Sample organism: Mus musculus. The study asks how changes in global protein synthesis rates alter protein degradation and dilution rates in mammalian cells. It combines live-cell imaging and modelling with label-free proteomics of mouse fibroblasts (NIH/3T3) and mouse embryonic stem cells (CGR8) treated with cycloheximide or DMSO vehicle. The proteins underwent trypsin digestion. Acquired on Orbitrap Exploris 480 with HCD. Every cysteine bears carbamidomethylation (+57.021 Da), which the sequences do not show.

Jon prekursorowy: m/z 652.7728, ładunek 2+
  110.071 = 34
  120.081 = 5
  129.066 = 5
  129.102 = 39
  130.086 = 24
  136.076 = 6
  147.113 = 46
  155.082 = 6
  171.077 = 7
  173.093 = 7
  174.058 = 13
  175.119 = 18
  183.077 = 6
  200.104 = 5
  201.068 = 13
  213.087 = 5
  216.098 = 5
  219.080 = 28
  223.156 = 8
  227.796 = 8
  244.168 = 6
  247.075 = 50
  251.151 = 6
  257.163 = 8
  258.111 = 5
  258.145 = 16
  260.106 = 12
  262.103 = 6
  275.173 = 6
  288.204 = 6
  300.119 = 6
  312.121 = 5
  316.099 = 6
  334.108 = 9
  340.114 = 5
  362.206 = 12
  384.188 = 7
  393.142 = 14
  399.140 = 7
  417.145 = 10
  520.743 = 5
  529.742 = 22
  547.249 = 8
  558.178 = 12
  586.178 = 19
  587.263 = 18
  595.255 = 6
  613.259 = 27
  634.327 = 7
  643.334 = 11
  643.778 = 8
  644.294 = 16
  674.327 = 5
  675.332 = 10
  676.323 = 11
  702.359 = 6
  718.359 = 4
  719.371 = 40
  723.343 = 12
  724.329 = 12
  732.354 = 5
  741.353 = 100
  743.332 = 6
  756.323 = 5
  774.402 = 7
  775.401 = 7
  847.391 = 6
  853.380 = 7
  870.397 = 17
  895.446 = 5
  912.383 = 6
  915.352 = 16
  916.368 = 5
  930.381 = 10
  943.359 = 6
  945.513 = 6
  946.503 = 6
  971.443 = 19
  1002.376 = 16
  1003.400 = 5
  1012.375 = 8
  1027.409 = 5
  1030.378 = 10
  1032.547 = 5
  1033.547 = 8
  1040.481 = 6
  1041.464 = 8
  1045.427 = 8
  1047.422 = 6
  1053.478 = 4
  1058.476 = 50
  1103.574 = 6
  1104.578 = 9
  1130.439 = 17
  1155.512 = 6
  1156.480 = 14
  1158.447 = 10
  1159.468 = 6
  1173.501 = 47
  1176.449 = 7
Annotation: {"y1": 147.113, "y2": 275.173, "y3": 362.206, "y6": 719.371, "y7": 870.397, "y8": 971.443, "y9": 1058.476, "y9 2+": 529.742, "y10": 1173.501, "b2": 247.075, "b3": 334.108, "b5": 586.178, "b9": 1030.378, "b10": 1158.447, "y1-H2O": 129.102, "y1-NH3": 130.086, "y2-H2O": 257.163, "y2-NH3": 258.145, "y10-NH3": 1156.480, "b3-H2O": 316.099, "b4-H2O": 417.145, "b9-H2O": 1012.375, "a2": 219.080, "a10": 1130.439, "internal SQ": 216.098, "internal STE(+21.98)": 340.114, "immonium Y": 136.076}
Shortlist: {"MDSTEPPYSQK plus a sodium ion in place of a proton (+21.982 Da), site not determined": "highly likely, 90%"}